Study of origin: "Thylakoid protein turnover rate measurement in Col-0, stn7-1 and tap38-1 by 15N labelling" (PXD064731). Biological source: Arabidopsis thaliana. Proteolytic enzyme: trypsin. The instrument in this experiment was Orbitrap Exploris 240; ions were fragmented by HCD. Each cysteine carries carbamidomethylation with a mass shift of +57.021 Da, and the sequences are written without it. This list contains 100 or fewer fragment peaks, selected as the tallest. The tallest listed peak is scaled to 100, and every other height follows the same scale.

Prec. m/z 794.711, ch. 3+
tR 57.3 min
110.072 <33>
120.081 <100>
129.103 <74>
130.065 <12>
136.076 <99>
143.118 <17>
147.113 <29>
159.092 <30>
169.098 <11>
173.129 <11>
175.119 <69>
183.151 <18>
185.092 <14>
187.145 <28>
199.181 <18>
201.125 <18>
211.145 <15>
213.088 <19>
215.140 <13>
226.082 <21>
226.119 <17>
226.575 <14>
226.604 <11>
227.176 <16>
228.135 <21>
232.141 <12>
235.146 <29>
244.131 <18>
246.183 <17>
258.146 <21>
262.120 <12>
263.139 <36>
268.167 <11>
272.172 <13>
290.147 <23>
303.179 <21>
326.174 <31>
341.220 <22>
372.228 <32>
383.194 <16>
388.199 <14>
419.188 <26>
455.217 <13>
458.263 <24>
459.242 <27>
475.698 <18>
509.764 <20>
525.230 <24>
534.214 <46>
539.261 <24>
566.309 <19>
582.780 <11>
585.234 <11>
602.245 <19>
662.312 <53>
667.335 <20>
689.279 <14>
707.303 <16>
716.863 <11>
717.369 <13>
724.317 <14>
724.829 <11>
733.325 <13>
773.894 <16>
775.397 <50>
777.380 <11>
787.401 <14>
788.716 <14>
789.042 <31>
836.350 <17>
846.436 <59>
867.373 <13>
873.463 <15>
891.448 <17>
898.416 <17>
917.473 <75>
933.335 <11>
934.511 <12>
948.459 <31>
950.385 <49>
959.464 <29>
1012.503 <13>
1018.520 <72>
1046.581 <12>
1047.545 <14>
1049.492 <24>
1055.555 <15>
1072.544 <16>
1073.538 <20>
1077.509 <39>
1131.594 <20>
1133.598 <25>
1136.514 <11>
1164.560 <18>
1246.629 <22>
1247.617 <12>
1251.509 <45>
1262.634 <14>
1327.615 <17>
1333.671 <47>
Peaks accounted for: y1 (175.12) | y2 (290.15) | y3 (419.19) | y4 (534.21) | y5 (662.31) | y6 (775.40) | y6²⁺ (388.20) | y7 (846.44) | y8 (917.47) | y8²⁺ (459.24) | y9 (1018.52) | y9²⁺ (509.76) | y10 (1131.59) | y10²⁺ (566.31) | y11 (1246.63) | y12 (1333.67) | y12²⁺ (667.34) | y13²⁺ (716.86) | y14²⁺ (773.89) | y17²⁺ (948.46) | y18²⁺ (1012.50) | b5 (602.25) | b6 (689.28) | b7 (836.35) | b8 (950.39) | b8²⁺ (475.70) | b9²⁺ (525.23) | b11 (1251.51) | b13²⁺ (733.33) | b2-H2O (226.08) | b13-H2O²⁺ (724.32) | precursor-H2O³⁺ (788.72) | precursor-NH3³⁺ (789.04) | internal LT-CO (187.15) | internal LT (215.14) | internal DK (244.13) | internal FN (262.12) | imm. F (120.08) | y13²⁺ 13C (717.37)
Best hit: [Acetyl]-SNDKDSFNVSDLTAALKDEDR
Certainty: almost certain
Molecular formula: C98H156N28O41
Calculated mass: 2381.0983 Da
Intensity explained: 49%
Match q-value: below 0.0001
Observed mass: 2381.111 Da